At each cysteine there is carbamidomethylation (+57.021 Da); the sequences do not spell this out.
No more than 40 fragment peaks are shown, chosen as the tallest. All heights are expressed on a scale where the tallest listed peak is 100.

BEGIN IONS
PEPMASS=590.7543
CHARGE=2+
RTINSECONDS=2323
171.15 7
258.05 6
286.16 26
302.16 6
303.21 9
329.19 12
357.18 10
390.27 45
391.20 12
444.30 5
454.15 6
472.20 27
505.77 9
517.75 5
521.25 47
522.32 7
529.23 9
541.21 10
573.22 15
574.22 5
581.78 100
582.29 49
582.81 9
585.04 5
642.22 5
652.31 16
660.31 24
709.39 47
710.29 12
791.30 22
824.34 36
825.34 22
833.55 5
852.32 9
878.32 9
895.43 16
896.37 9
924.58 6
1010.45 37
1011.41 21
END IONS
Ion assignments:
y2 +QR 303.21
y3 +S 390.27
y4 +M 521.25
y5 +M 652.31
y6 +G 709.39
y7 +D 824.34
y8 +A 895.43
y9 +D 1010.45
y9(2+) 505.77
y10(2+) +A 541.21
b2 +VA 171.15
b3 +D 286.16
b4 +A 357.18
b5 +D 472.20
b6 +G 529.23
b7 +M 660.31
b8 +M 791.30
b9 +S 878.32
b5-H2O 454.15
b7-H2O 642.22
a3 258.05
a4 329.19
a5 444.30
prec-H2O(2+) 581.78
y3 M+1 391.20
y4 M+1 522.32
y6 M+1 710.29
y7 M+1 825.34
y8 M+1 896.37
y9 M+1 1011.41
Best hit: VADADGMMSQR [99%]
PTMs: none
Elemental formula: C45H77N15O18S2
Monoisotopic mass: 1179.5012 Da
Precursor mass error: -6.1 ppm
Share of listed intensity explained: 84%
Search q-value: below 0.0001
Protein: C3H1-type domain-containing protein (AB1Y20_016728, A0AB34IBW6)
Taxon: Prymnesium parvum
Residues the ladder does not order: Q10-R11

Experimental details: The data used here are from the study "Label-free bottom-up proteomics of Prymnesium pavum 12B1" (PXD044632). Material from Prymnesium parvum was analysed. The sample: strain: 12B1; material: lyophilized cell pellet; extract: tryptic peptides (urea/SDS lysate). Peptides were produced with trypsin as the protease. The instrument in this experiment was Orbitrap Fusion; ions were fragmented by CID. MS2 resolution: low (0.5 m/z tolerance).